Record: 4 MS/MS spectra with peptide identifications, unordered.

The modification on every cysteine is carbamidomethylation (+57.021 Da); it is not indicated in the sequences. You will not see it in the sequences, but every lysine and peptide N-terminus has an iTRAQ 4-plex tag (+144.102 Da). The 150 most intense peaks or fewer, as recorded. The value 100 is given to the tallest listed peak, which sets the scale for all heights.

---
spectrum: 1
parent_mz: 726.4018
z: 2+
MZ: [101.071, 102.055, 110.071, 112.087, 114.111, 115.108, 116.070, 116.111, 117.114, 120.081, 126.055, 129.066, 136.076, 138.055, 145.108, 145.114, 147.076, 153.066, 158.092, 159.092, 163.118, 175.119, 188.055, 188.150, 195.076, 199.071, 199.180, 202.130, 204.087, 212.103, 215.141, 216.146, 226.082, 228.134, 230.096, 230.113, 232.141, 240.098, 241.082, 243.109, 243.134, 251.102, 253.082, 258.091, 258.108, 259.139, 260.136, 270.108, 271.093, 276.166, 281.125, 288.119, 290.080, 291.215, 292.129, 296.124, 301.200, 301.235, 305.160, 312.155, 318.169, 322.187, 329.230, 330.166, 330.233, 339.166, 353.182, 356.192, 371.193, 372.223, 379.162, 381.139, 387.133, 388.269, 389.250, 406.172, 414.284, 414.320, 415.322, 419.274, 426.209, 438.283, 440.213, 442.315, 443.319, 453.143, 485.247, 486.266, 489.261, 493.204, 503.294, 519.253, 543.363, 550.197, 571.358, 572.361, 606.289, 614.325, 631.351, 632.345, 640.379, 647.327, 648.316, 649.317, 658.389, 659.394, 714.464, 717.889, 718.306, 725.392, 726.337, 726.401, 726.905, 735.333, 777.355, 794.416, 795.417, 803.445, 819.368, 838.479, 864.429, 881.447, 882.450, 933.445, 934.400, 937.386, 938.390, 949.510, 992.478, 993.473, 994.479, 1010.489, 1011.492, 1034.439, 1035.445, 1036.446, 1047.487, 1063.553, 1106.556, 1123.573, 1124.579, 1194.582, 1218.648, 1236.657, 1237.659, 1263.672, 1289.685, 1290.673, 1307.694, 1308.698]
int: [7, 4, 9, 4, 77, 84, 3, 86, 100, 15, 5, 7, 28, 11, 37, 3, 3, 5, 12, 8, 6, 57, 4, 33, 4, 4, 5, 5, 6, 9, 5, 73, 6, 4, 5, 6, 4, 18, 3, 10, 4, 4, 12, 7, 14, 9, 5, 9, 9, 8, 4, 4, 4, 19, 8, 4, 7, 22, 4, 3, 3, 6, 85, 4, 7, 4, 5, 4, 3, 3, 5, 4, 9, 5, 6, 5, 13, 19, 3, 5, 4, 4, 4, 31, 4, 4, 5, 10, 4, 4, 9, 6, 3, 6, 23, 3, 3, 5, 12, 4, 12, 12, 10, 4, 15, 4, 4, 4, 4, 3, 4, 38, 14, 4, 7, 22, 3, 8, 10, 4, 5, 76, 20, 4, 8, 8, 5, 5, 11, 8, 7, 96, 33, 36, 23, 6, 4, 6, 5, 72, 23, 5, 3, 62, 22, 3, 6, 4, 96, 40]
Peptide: ALIESYQNLTR (99%)
Calculated monoisotopic mass: 1450.7902 Da; Precursor error: -0.8 ppm; Explained intensity: 69%; Neutral mass: 1450.789 Da
Annotation: 101.071 (immonium Q), 102.055 (immonium E), 112.087 (immonium R-NH3), 114.111 (reporter ion), 115.108 (reporter ion), 116.111 (reporter ion), 117.114 (reporter ion), 136.076 (immonium Y), 145.108 (cleaved tag), 158.092 (y1-NH3), 175.119 (y1), 188.150 (a1), 215.141 (int. LT), 216.146 (b1), 228.134 (int. NL), 243.109 (int. QN), 243.134 (int. IE), 251.102 (int. SY), 259.139 (y2-NH3), 276.166 (y2), 292.129 (int. YQ), 301.235 (a2), 312.155 (int. IES-H2O), 329.230 (b2), 330.166 (int. IES), 330.233 (b2 iso1), 356.192 (int. QNL), 372.223 (y3-NH3), 379.162 (int. SYQ), 389.250 (y3), 406.172 (int. YQN), 414.320 (a3), 415.322 (a3 iso1), 442.315 (b3), 443.319 (b3 iso1), 486.266 (y4-NH3), 493.204 (int. SYQN), 503.294 (y4), 519.253 (int. YQNL), 543.363 (a4), 571.358 (b4), 572.361 (b4 iso1), 614.325 (y5-NH3), 631.351 (y5), 640.379 (b5-H2O), 658.389 (b5), 659.394 (b5 iso1), 717.889 (parent-NH3++), 726.401 (parent++), 726.905 (parent++ iso1), 794.416 (y6), 795.417 (y6 iso1), 803.445 (b6-H2O), 881.447 (y7), 882.450 (y7 iso1), 949.510 (b7), 992.478 (y8-H2O), 993.473 (y8-H2O iso1), 994.479 (y8-H2O iso2), 1010.489 (y8), 1011.492 (y8 iso1), 1063.553 (b8), 1106.556 (y9-NH3), 1123.573 (y9), 1124.579 (y9 iso1), 1218.648 (y10-H2O), 1236.657 (y10), 1237.659 (y10 iso1)

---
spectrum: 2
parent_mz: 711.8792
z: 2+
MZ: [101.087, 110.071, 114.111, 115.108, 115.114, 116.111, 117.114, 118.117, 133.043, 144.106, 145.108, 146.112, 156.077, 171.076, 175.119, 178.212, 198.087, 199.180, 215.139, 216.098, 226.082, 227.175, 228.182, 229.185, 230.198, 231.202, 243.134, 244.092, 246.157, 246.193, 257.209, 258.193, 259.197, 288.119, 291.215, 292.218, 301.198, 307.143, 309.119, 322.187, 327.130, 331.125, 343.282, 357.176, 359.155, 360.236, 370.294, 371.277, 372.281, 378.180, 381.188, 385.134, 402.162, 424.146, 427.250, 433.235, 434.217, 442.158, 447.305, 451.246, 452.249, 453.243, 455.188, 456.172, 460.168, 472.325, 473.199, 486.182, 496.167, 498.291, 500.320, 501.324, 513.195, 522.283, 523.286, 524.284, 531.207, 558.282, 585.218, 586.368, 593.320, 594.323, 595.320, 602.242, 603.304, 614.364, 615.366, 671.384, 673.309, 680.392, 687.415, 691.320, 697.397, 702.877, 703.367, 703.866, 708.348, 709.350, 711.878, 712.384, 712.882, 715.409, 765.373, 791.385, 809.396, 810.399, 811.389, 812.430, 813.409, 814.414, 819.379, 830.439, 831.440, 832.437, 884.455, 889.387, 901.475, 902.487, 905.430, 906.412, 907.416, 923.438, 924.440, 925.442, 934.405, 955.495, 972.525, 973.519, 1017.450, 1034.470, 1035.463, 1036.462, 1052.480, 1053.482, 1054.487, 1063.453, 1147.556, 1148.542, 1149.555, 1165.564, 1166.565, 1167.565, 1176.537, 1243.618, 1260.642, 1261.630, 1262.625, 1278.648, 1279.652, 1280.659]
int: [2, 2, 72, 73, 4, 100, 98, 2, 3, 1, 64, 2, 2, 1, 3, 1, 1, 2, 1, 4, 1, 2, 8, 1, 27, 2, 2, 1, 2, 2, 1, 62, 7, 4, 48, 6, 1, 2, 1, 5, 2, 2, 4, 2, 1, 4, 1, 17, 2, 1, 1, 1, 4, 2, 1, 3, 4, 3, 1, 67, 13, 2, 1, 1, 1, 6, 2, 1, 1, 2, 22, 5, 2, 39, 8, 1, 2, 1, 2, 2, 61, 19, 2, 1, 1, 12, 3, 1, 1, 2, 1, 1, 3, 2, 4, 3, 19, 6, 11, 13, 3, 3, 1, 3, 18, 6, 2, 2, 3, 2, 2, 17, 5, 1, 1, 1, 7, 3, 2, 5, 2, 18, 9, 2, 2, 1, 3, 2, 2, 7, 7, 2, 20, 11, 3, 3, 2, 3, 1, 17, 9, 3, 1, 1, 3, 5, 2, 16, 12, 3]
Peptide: LIENTDAACK (99%)
Calculated monoisotopic mass: 1421.7428 Da; Precursor error: +0.7 ppm; Explained intensity: 88%; Neutral mass: 1421.744 Da
Annotation: 114.111 (reporter ion), 115.108 (reporter ion), 115.114 (reporter ion), 116.111 (reporter ion), 117.114 (reporter ion), 118.117 (reporter ion iso1), 133.043 (immonium C(cam)), 145.108 (cleaved tag), 146.112 (cleaved tag iso1), 198.087 (int. NT-H2O), 215.139 (int. IE-CO), 216.098 (int. NT), 226.082 (int. EN-H2O), 230.198 (a1), 231.202 (a1 iso1), 243.134 (int. IE), 244.092 (int. EN), 258.193 (b1), 259.197 (b1 iso1), 288.119 (int. TDA), 291.215 (y1), 292.218 (y1 iso1), 331.125 (int. NTD), 343.282 (a2), 357.176 (int. IEN), 359.155 (int. TDAA), 371.277 (b2), 372.281 (b2 iso1), 402.162 (int. NTDA), 433.235 (y2-H2O), 434.217 (y2-NH3), 451.246 (y2), 452.249 (y2 iso1), 460.168 (int. ENTD), 472.325 (a3), 500.320 (b3), 501.324 (b3 iso1), 522.283 (y3), 523.286 (y3 iso1), 586.368 (a4), 593.320 (y4), 594.323 (y4 iso1), 614.364 (b4), 615.366 (b4 iso1), 687.415 (a5), 691.320 (y5-NH3), 697.397 (b5-H2O), 702.877 (parent-H2O++), 703.367 (parent-NH3++), 703.866 (parent-NH3++ iso1), 708.348 (y5), 709.350 (y5 iso1), 711.878 (parent++), 712.384 (parent++ iso1), 712.882 (parent++ iso2), 715.409 (b5), 791.385 (y6-H2O), 809.396 (y6), 810.399 (y6 iso1), 812.430 (b6-H2O), 813.409 (b6-NH3), 814.414 (b6-NH3 iso1), 830.439 (b6), 831.440 (b6 iso1), 832.437 (b6 iso2), 884.455 (b7-NH3), 901.475 (b7), 905.430 (y7-H2O), 906.412 (y7-NH3), 907.416 (y7-NH3 iso1), 923.438 (y7), 924.440 (y7 iso1), 925.442 (y7 iso2), 1034.470 (y8-H2O), 1035.463 (y8-NH3), 1036.462 (y8-NH3 iso1), 1052.480 (y8), 1053.482 (y8 iso1), 1054.487 (y8 iso2), 1147.556 (y9-H2O), 1148.542 (y9-NH3), 1149.555 (y9-NH3 iso1), 1165.564 (y9), 1166.565 (y9 iso1), 1167.565 (y9 iso2)

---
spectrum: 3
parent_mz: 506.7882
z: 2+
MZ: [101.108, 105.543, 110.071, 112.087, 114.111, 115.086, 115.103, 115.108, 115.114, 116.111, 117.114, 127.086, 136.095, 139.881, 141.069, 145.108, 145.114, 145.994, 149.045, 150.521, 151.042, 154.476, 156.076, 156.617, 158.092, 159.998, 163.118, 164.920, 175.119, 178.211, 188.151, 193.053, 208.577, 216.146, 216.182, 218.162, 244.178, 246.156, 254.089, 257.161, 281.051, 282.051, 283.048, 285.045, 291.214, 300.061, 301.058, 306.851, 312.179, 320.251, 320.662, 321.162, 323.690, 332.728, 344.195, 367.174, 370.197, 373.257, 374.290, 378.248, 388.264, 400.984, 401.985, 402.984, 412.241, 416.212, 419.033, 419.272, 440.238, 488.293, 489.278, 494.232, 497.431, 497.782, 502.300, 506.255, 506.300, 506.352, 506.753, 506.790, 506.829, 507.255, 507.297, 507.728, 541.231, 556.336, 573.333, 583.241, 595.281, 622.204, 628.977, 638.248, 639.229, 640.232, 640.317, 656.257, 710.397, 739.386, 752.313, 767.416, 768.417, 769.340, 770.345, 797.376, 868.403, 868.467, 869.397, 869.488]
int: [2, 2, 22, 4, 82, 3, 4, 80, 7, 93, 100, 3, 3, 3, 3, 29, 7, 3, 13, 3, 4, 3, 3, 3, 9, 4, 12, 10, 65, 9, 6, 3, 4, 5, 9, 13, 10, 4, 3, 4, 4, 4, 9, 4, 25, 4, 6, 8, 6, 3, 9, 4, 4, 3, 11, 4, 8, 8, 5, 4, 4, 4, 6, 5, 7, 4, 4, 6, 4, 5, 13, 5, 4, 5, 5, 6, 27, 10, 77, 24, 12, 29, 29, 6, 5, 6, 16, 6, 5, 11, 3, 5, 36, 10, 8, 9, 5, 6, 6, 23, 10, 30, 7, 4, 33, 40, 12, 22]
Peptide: TGHAEVVR (99%)
Calculated monoisotopic mass: 1011.5583 Da; Precursor error: +3.5 ppm; Explained intensity: 47%; Neutral mass: 1011.562 Da
Annotation: 110.071 (immonium H), 112.087 (immonium R-NH3), 114.111 (reporter ion), 115.103 (reporter ion), 115.108 (reporter ion), 115.114 (reporter ion), 116.111 (reporter ion), 117.114 (reporter ion), 145.108 (cleaved tag), 158.092 (y1-NH3), 175.119 (y1), 218.162 (a1), 246.156 (b1), 257.161 (y2-NH3), 320.662 (b5++), 321.162 (b5++ iso1), 370.197 (b6++), 373.257 (y3), 412.241 (a3), 440.238 (b3), 497.782 (parent-H2O++), 502.300 (y4), 506.790 (parent++), 573.333 (y5), 640.317 (b5), 710.397 (y6), 739.386 (b6), 767.416 (y7), 768.417 (y7 iso1)

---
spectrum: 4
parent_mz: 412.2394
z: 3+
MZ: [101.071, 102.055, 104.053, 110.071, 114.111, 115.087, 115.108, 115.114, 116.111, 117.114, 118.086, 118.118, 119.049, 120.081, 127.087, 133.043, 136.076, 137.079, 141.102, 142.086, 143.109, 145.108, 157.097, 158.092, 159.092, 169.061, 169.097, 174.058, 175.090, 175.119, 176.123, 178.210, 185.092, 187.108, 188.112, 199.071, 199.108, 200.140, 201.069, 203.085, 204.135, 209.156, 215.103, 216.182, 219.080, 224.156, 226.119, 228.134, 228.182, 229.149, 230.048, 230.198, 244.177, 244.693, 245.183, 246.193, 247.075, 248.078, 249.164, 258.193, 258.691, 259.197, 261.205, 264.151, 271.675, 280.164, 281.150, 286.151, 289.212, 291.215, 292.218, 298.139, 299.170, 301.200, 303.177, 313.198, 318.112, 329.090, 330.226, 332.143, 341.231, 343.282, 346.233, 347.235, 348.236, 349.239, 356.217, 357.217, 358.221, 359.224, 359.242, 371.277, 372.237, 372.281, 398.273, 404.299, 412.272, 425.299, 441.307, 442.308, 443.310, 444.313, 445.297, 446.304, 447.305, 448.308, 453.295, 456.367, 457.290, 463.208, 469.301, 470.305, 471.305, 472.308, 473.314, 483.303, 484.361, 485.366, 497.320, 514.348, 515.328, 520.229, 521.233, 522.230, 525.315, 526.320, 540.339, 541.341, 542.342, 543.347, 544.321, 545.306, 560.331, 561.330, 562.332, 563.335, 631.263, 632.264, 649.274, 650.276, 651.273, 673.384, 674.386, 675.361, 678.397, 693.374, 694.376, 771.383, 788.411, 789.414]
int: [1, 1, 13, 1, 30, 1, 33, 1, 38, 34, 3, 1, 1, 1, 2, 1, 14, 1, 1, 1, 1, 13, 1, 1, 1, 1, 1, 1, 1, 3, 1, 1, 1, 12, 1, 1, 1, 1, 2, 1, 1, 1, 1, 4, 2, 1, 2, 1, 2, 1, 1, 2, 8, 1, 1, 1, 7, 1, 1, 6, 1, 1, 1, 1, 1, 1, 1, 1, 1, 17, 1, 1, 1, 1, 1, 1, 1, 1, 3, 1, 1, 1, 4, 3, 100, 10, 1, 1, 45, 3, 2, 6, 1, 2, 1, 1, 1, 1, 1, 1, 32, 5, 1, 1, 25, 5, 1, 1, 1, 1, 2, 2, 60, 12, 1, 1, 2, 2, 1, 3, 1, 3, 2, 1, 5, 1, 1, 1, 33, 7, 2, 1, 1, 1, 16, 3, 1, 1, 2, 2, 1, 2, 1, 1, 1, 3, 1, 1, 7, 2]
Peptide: VNLAMDVGK (99%)
Calculated monoisotopic mass: 1233.6995 Da; Precursor error: -2.5 ppm; Explained intensity: 83%; Neutral mass: 1233.696 Da
Annotation: 104.053 (immonium M), 114.111 (reporter ion), 115.108 (reporter ion), 115.114 (reporter ion), 116.111 (reporter ion), 117.114 (reporter ion), 118.118 (reporter ion iso1), 145.108 (cleaved tag), 157.097 (int. VG), 175.090 (int. AM-CO), 187.108 (int. DV-CO), 188.112 (int. DV-CO iso1), 200.140 (int. NL-CO), 203.085 (int. AM), 215.103 (int. DV), 216.182 (a1), 219.080 (int. MD-CO), 224.156 (y3++), 228.134 (int. NL), 244.177 (b1), 245.183 (b1 iso1), 247.075 (int. MD), 248.078 (int. MD iso1), 291.215 (y1), 292.218 (y1 iso1), 299.170 (int. NLA), 318.112 (int. AMD), 330.226 (a2), 348.236 (y2), 349.239 (y2 iso1), 358.221 (b2), 359.224 (b2 iso1), 443.310 (a3), 444.313 (a3 iso1), 447.305 (y3), 448.308 (y3 iso1), 453.295 (b3-H2O), 471.305 (b3), 472.308 (b3 iso1), 473.314 (b3 iso2), 514.348 (a4), 525.315 (b4-NH3), 526.320 (b4-NH3 iso1), 542.342 (b4), 543.347 (b4 iso1), 544.321 (y4-H2O), 545.306 (y4-NH3), 562.332 (y4), 563.335 (y4 iso1), 673.384 (b5), 674.386 (b5 iso1), 675.361 (y5-H2O), 693.374 (y5), 694.376 (y5 iso1), 771.383 (b6-NH3), 788.411 (b6), 789.414 (b6 iso1)

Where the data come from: Sample organism: Mus musculus. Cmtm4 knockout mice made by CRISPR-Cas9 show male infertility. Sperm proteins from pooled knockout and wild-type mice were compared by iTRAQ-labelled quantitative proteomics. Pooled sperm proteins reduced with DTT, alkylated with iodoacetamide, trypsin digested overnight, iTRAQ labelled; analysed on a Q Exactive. Digestion: trypsin. Instrument: Q Exactive.